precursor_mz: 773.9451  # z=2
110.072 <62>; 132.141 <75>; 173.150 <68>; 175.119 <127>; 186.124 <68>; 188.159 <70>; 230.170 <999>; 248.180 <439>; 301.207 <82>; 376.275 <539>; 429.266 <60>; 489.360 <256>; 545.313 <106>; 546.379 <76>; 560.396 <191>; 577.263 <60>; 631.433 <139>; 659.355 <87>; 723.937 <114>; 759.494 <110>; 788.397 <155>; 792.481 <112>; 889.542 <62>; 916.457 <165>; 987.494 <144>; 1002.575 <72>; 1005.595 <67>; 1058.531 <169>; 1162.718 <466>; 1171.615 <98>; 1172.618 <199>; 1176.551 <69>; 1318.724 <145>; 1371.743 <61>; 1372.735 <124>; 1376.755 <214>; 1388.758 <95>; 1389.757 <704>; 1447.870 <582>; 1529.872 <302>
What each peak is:
y1 376.28
y2 489.36
y3 560.40
y4 631.43
y5 759.49
y7 1002.58
b2 545.31
b3 659.36
b4 788.40
b5 916.46
b6 987.49
b7 1058.53
b8 1171.62
cleaved tag 230.17
Peptide: (tmt)-SK(succ)NEQAALK(tmt)
Estimated probability: 90%
Alternative assignments: none close
Modifications: a TMT 6/10/11-plex tag on the N-terminus, succinylation on K2 and a TMT 6/10/11-plex tag on K9
Elemental formula: C61[13C]8H117N15[15N]2O22
Precursor neutral mass: 1545.876 Da

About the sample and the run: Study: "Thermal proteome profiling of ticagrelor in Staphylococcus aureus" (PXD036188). Sample origin: Staphylococcus aureus. Protease for the digest: trypsin. Mass spectrometer: Q Exactive.